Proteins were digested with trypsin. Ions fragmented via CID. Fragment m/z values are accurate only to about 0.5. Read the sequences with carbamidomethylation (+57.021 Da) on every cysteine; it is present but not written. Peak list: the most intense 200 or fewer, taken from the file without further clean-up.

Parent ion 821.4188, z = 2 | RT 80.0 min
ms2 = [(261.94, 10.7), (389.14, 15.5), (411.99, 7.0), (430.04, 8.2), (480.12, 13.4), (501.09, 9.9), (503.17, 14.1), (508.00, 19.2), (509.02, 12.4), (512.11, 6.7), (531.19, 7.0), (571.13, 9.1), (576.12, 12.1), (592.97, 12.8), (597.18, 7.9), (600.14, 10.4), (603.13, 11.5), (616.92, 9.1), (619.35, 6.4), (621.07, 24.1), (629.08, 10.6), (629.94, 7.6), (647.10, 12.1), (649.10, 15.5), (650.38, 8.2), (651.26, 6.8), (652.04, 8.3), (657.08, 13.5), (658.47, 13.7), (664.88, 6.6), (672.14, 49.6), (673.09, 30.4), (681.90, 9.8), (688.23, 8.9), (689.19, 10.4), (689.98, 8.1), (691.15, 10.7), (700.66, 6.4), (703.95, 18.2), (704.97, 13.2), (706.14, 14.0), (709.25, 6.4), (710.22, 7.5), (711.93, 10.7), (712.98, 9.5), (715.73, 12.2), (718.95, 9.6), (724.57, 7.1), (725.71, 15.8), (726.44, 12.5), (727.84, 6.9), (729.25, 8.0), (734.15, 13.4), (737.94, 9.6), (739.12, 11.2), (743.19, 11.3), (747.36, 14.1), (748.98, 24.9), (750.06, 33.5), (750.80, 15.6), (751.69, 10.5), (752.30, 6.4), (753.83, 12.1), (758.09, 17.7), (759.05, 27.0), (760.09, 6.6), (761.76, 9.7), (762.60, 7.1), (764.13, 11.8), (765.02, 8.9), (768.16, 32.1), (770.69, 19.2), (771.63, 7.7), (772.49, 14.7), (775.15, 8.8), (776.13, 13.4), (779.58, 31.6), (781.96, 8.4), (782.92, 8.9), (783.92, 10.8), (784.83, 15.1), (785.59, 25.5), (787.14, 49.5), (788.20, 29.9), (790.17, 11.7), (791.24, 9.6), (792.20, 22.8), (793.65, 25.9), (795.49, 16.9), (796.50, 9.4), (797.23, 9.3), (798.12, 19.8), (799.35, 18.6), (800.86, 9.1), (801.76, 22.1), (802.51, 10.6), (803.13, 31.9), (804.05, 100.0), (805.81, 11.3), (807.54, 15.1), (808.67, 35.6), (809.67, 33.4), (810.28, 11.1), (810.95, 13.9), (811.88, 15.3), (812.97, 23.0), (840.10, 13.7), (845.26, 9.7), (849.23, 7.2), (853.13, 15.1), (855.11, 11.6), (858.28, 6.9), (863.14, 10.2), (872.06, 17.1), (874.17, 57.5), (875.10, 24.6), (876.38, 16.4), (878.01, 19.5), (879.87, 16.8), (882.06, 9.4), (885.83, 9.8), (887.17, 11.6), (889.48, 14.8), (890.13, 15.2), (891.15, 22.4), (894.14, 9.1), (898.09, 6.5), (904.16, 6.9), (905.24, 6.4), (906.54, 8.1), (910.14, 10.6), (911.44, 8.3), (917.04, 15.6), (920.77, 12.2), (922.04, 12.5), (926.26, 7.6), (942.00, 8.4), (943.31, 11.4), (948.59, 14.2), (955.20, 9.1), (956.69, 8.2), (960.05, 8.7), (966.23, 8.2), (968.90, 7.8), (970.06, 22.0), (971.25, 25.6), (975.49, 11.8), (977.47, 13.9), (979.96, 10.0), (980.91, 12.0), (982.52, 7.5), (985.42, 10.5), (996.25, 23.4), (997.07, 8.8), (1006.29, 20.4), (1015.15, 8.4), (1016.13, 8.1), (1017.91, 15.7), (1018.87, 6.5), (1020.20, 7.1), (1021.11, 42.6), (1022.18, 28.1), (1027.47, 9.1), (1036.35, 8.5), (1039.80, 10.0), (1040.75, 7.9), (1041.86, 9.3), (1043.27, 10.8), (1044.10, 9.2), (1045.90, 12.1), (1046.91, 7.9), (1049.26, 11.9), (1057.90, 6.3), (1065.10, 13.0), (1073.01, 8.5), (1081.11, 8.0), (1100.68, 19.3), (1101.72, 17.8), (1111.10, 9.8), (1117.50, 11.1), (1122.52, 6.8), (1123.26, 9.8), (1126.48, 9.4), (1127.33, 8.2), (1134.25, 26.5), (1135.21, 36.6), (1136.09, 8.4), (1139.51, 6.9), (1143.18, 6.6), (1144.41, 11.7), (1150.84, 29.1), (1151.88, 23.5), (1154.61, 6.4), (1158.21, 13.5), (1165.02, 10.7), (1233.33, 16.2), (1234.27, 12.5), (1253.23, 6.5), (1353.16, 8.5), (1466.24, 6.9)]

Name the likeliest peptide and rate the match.
- GFGFVLFSDPSVVDR [0.99]

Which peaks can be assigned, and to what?
261.94: b3
508.00: b5
603.13: b6-H2O
621.07: b6
672.14: y6
768.16: b7
787.14: y7
788.20: y7 M+1
855.11: b8
874.17: y8
875.10: y8 M+1
1021.11: y9
1022.18: y9 M+1
1049.26: b10-H2O
1233.33: y11
1234.27: y11 M+1

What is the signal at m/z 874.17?
At m/z 874.17 the ion is y8, which denotes the last 8 residues (SDPSVVDR), charge 1+.

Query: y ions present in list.
y6, y7, y8, y9 and y11.